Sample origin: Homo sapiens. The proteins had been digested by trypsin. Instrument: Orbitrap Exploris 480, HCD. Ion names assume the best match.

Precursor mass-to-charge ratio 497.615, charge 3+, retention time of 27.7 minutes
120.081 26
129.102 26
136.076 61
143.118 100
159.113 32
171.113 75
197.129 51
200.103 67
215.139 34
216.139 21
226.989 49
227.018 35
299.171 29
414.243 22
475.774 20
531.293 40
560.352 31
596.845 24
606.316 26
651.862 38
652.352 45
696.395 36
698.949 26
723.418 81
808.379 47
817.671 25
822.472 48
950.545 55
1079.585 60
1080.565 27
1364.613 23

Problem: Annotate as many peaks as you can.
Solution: 560.352 = y5 | 723.418 = y6 +Y | 822.472 = y7 +V | 950.545 = y8 +Q | 475.774 = y8++ | 1079.585 = y9 +E | 596.845 = y10++ +L | 696.395 = y12++ +AQ | 171.113 = b2 +VA | 299.171 = b3 +Q | 129.102 = y1-H2O | 531.293 = y9-H2O++ | 651.862 = y11-H2O++ | 652.352 = y11-NH3++ | 143.118 = a2 | 200.103 = AQ internal | 136.076 = imm Y

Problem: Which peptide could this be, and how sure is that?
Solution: VAQLEQVYIRGSK 99%

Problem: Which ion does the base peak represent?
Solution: That's a2 at m/z 143.118, in other words the first 2 residues (VA), charge 1+, minus CO.

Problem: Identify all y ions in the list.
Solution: y5, y6, y7, y8, y9, y10 and y12.

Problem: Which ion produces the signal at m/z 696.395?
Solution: The m/z 696.395 peak is y12++, meaning the last 12 residues (AQLEQVYIRGSK), charge 2+.

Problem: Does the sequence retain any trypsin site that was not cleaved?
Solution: 1: after R10.